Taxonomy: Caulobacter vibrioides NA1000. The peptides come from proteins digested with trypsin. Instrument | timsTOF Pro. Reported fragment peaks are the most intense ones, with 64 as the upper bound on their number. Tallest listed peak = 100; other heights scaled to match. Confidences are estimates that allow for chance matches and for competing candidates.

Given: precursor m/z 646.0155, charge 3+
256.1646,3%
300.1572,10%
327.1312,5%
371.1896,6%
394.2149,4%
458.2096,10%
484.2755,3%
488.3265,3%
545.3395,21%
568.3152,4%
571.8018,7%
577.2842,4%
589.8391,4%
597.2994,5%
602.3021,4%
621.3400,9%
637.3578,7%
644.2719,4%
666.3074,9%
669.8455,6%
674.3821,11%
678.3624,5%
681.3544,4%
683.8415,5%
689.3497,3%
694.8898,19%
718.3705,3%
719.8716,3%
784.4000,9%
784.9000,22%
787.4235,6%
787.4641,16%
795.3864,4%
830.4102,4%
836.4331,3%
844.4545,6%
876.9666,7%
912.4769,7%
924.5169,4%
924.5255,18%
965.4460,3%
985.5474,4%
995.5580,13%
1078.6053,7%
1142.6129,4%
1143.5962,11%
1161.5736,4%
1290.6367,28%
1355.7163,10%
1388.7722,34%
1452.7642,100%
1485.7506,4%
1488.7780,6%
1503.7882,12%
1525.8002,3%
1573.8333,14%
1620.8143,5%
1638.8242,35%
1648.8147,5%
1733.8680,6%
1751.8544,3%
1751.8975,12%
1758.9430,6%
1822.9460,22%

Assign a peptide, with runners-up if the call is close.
{"IALADPNVM[+15.9949]AHLEGLTVR": 0.99}

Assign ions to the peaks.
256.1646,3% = internal-ALA
300.1572,10% = internal-LAD
327.1312,5% = internal-DPN
371.1896,6% = internal-ALAD
394.2149,4% = ?
458.2096,10% = internal-PNVM[+15.9949]
484.2755,3% = b5+
488.3265,3% = y4+
545.3395,21% = y5+
568.3152,4% = ?
571.8018,7% = y10++
577.2842,4% = ?
589.8391,4% = ?
597.2994,5% = ?
602.3021,4% = ?
621.3400,9% = y11++
637.3578,7% = ?
644.2719,4% = ?
666.3074,9% = ?
669.8455,6% = y12-NH3++
674.3821,11% = y6+
678.3624,5% = y12++
681.3544,4% = ?
683.8415,5% = ?
689.3497,3% = ?
694.8898,19% = ?
718.3705,3% = y13-NH3++
719.8716,3% = ?
784.4000,9% = y14++
784.9000,22% = ?
787.4235,6% = ?
787.4641,16% = y7+
795.3864,4% = ?
830.4102,4% = ?
836.4331,3% = ?
844.4545,6% = ?
876.9666,7% = ?
912.4769,7% = ?
924.5169,4% = ?
924.5255,18% = y8+
965.4460,3% = ?
985.5474,4% = ?
995.5580,13% = y9+
1078.6053,7% = y10-CH4SO+
1142.6129,4% = y10+
1143.5962,11% = ?
1161.5736,4% = ?
1290.6367,28% = ?
1355.7163,10% = y12+
1388.7722,34% = y13-CH4SO+
1452.7642,100% = y13+
1485.7506,4% = ?
1488.7780,6% = ?
1503.7882,12% = y14-CH4SO+
1525.8002,3% = ?
1573.8333,14% = ?
1620.8143,5% = y15-H2O+
1638.8242,35% = y15+
1648.8147,5% = ?
1733.8680,6% = y16-H2O+
1751.8544,3% = ?
1751.8975,12% = y16+
1758.9430,6% = y17-CH4SO+
1822.9460,22% = y17+

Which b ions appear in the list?
b5.

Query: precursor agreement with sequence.
Referenced to the computed m/z of 646.0155, the error is -0.1 ppm.

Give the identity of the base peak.
The peak at m/z 1452.7642 is the ion y13+, which here means the last 13 residues (PNVMAHLEGLTVR), charge 1+.

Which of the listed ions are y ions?
y4, y5, y6, y7, y8, y9, y10, y11, y12, y13, y14, y15, y16 and y17.